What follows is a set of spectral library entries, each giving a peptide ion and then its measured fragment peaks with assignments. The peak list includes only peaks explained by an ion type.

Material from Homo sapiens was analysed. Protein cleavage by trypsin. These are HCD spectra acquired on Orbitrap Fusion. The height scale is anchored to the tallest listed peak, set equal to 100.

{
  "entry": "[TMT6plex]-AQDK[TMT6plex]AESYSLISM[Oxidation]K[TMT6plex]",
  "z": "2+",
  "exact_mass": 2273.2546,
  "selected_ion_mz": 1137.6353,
  "masses": [230.170,273.212,376.275,459.313,544.292,546.344,610.343,659.429,776.422,832.966,833.993,859.547,865.991,972.585,1101.628,1105.635,1109.641,1128.630,1188.655,1323.726,1351.722,1438.760,1551.844,1664.928,1751.956],
  "heights": [10,2,4,2,6,6,3,2,2,2,5,2,3,2,4,100,2,2,2,2,2,2,3,4,2],
  "annotation": ["intact tag","a1","y1","y2-CH4SO","b3","y3-CH4SO","y3","y4-CH4SO","b10++","b11++","y11-CH4SO++","y6-CH4SO","y11++","b5","b6","precursor-CH4SO++","y8-CH4SO","precursor-H2O++","b7","a8","b8","b9","b10","b11","b12"]
}
Confidence in the match: high